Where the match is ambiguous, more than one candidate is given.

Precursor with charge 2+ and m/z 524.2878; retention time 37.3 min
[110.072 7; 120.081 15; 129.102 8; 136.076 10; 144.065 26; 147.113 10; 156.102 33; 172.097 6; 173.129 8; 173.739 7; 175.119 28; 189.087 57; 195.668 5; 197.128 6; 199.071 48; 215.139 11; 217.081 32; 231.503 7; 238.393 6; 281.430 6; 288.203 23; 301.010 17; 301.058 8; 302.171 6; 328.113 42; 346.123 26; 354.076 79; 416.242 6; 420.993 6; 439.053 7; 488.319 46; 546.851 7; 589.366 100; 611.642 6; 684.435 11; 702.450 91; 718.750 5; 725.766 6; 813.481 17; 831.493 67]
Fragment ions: y1 = 175.119; a2 = 189.087; int LT-H2O = 197.128; b2-H2O = 199.071; int LT = 215.139; b2 = 217.081; y2 = 288.203; int TK(lac) = 302.171; b3-H2O = 328.113; b3 = 346.123; y3 = 488.319; y4 = 589.366; y5-H2O = 684.435; y5 = 702.450; y6-H2O = 813.481; y6 = 831.493
Match: DTELTK(lac)LR
Reliability: favoured
Not ruled out: -

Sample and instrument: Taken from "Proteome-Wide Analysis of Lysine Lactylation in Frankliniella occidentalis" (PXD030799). The sample was obtained from Frankliniella sp. BIOUG14947-G11. Experimental condition: material: whole insect; extract: anti-lactyllysine immunoaffinity enrichment. Peptides were produced with trypsin as the protease. Mass spectrometer Q Exactive HF, fragmentation HCD.